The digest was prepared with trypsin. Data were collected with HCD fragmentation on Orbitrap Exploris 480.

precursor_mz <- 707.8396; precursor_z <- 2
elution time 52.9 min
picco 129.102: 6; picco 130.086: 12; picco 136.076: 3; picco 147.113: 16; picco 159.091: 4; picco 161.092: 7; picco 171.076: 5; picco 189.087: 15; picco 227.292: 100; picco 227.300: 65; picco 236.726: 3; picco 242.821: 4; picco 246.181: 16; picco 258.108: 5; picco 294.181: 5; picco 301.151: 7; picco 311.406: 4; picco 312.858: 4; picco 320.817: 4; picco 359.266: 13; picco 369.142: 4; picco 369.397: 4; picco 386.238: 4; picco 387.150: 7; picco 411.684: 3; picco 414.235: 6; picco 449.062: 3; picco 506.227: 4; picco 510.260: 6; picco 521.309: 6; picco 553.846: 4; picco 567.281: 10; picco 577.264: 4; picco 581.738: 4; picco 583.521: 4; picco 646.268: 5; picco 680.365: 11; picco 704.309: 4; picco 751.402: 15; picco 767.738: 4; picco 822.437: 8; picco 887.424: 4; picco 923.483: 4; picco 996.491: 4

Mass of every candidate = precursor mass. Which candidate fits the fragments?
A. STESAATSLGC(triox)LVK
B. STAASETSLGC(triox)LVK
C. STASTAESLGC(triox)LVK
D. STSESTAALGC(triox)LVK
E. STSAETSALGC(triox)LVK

Option D, STSESTAALGC(triox)LVK. The b and y ion matches total 7 for A, 7 for B, 7 for C, 10 for D and 8 for E.

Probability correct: 90%
Peaks accounted for:
  129.102 y1-H2O
  130.086 y1-NH3
  147.113 y1
  161.092 a2
  171.076 b2-H2O
  189.087 b2
  246.181 y2
  258.108 b3-H2O
  359.266 y3
  387.150 b4-H2O
  510.260 y4
  567.281 y5
  646.268 b7-H2O
  680.365 y6
  751.402 y7
  822.437 y8
  923.483 y9